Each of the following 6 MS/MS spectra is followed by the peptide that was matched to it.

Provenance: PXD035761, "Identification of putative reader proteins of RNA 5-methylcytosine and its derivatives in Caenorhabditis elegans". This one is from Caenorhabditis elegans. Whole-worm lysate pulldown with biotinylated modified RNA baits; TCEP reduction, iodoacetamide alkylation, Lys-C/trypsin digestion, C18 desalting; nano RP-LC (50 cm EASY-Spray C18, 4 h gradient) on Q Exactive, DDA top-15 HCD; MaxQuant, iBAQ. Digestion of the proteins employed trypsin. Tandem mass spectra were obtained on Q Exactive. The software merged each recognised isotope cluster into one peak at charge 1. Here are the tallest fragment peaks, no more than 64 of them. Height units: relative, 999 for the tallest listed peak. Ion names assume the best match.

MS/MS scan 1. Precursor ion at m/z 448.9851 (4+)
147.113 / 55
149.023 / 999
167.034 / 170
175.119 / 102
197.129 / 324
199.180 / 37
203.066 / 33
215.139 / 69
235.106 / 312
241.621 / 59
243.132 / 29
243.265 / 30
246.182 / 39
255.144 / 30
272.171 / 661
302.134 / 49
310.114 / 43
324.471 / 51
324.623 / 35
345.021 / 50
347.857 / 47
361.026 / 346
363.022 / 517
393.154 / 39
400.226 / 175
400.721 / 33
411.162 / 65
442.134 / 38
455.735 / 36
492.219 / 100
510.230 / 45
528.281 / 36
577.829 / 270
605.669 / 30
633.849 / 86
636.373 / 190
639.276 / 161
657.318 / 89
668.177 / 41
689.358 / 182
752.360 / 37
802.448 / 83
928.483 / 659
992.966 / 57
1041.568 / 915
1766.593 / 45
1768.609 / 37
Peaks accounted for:
ion	m/z
y_1	175.12
y_2	272.17
y_6^2	400.23
y_7	928.48
y_8	1041.57
y_8^3	347.86
y_9^2	577.83
b_3	310.11
b_4	411.16
b_5	510.23
b_6	639.28
b_7	752.36
y_2-NH3	255.14
y_7-H2O^2	455.74
b_4-H2O	393.15
b_5-H2O	492.22
EL-CO internal	215.14
EL internal	243.13
LEER internal	528.28
Best match: DGHTVELLEERIEPR [0.99]
Formula: C76H125N23O27
Monoisotopic mass: 1791.9115 Da
Error: -0.1 ppm
Share of listed intensity explained: 47%
Cleavages seen: 9 of 14
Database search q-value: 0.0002
From protein: RNA cytidine acetyltransferase (nath-10, O01757)
Neutral mass: 1791.911 Da

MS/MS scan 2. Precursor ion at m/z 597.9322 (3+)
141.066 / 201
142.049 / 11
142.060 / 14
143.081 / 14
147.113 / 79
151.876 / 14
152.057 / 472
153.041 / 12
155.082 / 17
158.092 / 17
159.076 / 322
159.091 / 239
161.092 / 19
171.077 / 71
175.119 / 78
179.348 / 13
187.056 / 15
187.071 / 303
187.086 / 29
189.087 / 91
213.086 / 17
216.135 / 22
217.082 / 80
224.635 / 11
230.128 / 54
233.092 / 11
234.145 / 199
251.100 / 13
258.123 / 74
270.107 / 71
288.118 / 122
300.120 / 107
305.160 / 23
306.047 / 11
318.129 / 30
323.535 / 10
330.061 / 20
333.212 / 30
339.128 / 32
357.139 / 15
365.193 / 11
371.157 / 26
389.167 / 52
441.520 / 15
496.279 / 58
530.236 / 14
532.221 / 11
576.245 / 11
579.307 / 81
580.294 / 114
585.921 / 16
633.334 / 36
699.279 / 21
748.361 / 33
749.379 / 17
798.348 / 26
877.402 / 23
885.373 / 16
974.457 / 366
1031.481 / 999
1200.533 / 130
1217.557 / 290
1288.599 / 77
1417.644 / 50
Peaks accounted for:
ion	m/z
y_1	147.11
y_2	234.15
y_3	333.21
y_4	496.28
y_5	633.33
y_6	748.36
y_7	877.40
y_8	974.46
y_9	1031.48
y_10	1217.56
y_11	1288.60
y_12	1417.64
b_2	187.07
b_3	288.12
y_2-H2O	216.14
y_10-NH3	1200.53
b_3-H2O	270.11
b_4-H2O	357.14
a_2	159.08
GP internal	155.08
TS-CO internal	161.09
TS-H2O internal	171.08
TS internal	189.09
SE internal	217.08
AW-CO internal	230.13
AW internal	258.12
ETS-H2O internal	300.12
ETS internal	318.13
TSEA internal	389.17
W immonium	159.09
Best match: GETSEAWGPEDHYVSK [0.99]
Formula: C78H110N20O29
Monoisotopic mass: 1790.7748 Da
Error: +0.0 ppm
Share of listed intensity explained: 74%
Cleavages seen: 14 of 15
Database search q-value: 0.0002
From protein: RRM domain-containing protein (rbmx-2, Q18318)
Neutral mass: 1790.775 Da

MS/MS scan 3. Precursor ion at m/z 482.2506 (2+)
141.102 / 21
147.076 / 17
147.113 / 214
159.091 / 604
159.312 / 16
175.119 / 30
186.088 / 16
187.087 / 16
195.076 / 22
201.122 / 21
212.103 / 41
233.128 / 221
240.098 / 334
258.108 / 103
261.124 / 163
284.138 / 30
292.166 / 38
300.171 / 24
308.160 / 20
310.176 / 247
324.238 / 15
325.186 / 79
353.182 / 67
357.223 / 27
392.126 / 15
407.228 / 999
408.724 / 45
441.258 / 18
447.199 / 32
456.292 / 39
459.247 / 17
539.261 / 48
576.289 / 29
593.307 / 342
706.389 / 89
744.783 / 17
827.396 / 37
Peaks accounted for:
ion	m/z
y_1	147.11
y_2	310.18
y_3	407.23
y_4	593.31
y_5	706.39
b_2	258.11
y_2-H2O	292.17
b_2-H2O	240.10
b_3-H2O	353.18
b_4-H2O	539.26
PY-CO internal	233.13
PY internal	261.12
WP internal	284.14
IW internal	300.17
WPY internal	447.20
W immonium	159.09
Best match: EQIWPYK [0.99]
Formula: C47H66N10O12
Monoisotopic mass: 962.4862 Da
Error: +0.5 ppm
Share of listed intensity explained: 86%
Cleavages seen: 5 of 6
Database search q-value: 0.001
From protein: Inositol hexakisphosphate and diphosphoinositol-pentakisphosphate kinase (F46F11.1, P91309)
Neutral mass: 962.487 Da

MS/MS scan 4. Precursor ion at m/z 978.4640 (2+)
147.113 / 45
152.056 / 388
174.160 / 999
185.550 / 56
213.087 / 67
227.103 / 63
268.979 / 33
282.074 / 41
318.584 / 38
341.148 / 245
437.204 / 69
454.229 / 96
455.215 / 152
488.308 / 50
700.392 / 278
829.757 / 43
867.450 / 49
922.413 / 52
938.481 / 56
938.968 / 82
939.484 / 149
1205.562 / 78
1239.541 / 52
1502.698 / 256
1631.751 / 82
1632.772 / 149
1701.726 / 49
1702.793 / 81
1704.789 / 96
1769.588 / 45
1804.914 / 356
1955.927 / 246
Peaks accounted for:
ion	m/z
y_1	147.11
y_4	488.31
y_6	700.39
y_10	1205.56
y_13	1502.70
b_4	454.23
b_4-NH3	437.20
precursor	1955.93
PEN internal	341.15
PDIE internal	455.22
Best match: IPENPAENDEFPDIEVK [0.90]
Formula: C86H130N20O32
Monoisotopic mass: 1954.9160 Da
Error: -1.3 ppm
Share of listed intensity explained: 33%
Cleavages seen: 5 of 16
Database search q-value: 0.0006
From protein: Nuclear export mediator factor NEMF (CELE_Y82E9BR.18, Q9BKR5)
Neutral mass: 1954.913 Da

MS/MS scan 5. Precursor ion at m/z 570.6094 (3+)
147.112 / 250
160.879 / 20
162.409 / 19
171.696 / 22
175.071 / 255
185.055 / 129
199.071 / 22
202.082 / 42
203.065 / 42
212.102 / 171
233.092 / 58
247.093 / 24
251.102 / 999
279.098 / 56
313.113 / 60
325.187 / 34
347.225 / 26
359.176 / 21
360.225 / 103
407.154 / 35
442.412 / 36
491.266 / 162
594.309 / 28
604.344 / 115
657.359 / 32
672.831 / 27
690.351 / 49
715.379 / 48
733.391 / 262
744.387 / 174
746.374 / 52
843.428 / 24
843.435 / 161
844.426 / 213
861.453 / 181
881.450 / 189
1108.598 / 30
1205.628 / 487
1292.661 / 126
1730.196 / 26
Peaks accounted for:
ion	m/z
y_1	147.11
y_3	347.23
y_5	657.36
y_6	744.39
y_7	881.45
y_10	1205.63
y_11	1292.66
y_12^2	690.35
b_2	203.07
y_10-H2O^2	594.31
b_2-H2O	185.06
b_3-H2O	313.11
a_2	175.07
PNL internal	325.19
Best match: DSQSSPNLHSFYSLK [0.99]
Formula: C75H112N20O26
Monoisotopic mass: 1708.8057 Da
Error: +0.4 ppm
Share of listed intensity explained: 39%
Cleavages seen: 9 of 14
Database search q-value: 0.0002
From protein: Pre-mRNA-processing factor 39 (prp-39, Q22961)
Neutral mass: 1708.806 Da

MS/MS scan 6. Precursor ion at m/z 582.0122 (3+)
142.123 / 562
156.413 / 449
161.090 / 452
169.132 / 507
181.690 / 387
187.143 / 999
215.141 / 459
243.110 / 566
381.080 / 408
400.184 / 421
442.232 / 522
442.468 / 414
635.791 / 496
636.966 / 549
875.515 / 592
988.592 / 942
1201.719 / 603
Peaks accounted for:
ion	m/z
y_8	875.52
y_9	988.59
y_11	1201.72
b_2	215.14
a_2	187.14
NVLD internal	442.23
Best match: LTTVQNVLDLTLTGKK [0.90]
Formula: C77H138N20O25
Monoisotopic mass: 1743.0142 Da
Error: +0.3 ppm
Share of listed intensity explained: 44%
Cleavages seen: 4 of 15
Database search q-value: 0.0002
From protein: Trifunctional enzyme subunit alpha, mitochondrial (ech-1.2, Q9GYT0)
Neutral mass: 1743.015 Da